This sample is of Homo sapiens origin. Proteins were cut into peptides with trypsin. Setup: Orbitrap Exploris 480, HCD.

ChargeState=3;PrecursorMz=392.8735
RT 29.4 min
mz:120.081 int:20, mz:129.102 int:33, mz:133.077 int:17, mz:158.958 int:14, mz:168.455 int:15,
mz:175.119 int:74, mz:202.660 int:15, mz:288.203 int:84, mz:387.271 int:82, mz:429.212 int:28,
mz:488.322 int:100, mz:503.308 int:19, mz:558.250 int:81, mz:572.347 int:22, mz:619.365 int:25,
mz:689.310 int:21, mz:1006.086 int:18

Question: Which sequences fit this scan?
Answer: KADGGEMTVIR - near certain, 99%

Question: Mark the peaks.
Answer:
175.119,y1
288.203,y2
387.271,y3
488.322,y4
619.365,y5
429.212,b5
558.250,b6

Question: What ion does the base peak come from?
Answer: The identity of the m/z 488.322 peak is y4: the last 4 residues (TVIR), charge 1+.

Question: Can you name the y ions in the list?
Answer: y1, y2, y3, y4 and y5.